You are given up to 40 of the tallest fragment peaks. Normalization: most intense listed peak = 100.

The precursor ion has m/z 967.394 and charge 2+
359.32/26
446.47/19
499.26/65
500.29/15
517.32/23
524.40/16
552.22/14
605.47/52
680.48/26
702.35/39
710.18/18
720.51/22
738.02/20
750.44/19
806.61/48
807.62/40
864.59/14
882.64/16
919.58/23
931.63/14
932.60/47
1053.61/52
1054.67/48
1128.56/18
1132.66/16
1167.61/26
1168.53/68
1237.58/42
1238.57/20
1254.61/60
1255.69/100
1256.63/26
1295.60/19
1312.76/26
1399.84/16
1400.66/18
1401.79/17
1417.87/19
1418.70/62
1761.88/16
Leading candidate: (cam)-VSDSAYSNSC(cam)SNSQSQR
Confidence in the match: low
Close rivals: VSD(cam)SAYSNSC(cam)SNSQSQR (very low)
Marked peaks (best match): 1254.61 y11, 1053.61 y9, 605.47 y5, 806.61 y7, 359.32 b3, 680.48 b6, 1167.61 y10, 517.32 b5, 446.47 b4, 750.44 b7-NH3, 1417.87 y12, 1400.66 y12-NH3, 1128.56 b10, 1401.79 y12-NH3 13C, 864.59 b8-NH3

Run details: The sample under study is from Drosophila melanogaster. Recorded for this sample: strain: S2; material: cells, immunoprecipitated gel band. Digestion protease: trypsin. Acquisition details: instrument LTQ Orbitrap Elite, fragmentation CID. The fragment scans are low resolution (about ±0.5 m/z).